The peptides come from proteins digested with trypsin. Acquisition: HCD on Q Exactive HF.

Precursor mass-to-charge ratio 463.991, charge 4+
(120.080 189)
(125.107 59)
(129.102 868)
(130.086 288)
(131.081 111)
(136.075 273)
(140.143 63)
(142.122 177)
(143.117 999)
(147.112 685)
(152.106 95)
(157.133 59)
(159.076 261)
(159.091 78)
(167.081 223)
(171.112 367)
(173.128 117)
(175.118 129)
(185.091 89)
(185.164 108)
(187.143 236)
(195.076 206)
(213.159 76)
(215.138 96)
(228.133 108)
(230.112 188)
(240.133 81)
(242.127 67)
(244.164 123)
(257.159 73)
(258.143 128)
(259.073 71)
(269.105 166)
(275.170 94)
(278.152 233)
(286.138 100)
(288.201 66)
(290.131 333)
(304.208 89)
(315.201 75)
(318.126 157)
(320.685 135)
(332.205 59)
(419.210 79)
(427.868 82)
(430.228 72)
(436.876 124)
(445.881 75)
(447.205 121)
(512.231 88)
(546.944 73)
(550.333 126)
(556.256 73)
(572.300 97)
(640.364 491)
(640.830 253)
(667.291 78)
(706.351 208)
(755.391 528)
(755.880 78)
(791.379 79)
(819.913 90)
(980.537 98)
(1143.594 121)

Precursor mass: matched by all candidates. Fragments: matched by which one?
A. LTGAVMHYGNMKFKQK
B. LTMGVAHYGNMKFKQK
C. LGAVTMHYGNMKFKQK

Result: A, LTGAVMHYGNMKFKQK. b and y ions that find a matching peak: 12 for A, 10 for B and 9 for C.

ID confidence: very high
Peak annotations: 120.080 (immonium F) | 129.102 (y1-H2O) | 130.086 (y1-NH3) | 136.075 (immonium Y) | 147.112 (y1) | 187.143 (a2) | 215.138 (b2) | 228.133 (internal GAV) | 230.112 (internal TGA) | 244.164 (a3) | 257.159 (y2-H2O) | 258.143 (y2-NH3) | 275.170 (y2) | 546.944 (y14^3) | 550.333 (y4) | 572.300 (y9^2) | 640.830 (y10^2) | 706.351 (y11^2) | 755.880 (y12^2) | 819.913 (y14^2) | 980.537 (y8) | 1143.594 (y9)
Probably mixed in: AVDPIDAPK (2+, m/z 463.25): 171.112 (b2) | 286.138 (b3) | 315.201 (y3) | 430.228 (y4) | 640.364 (y6) | 755.391 (y7)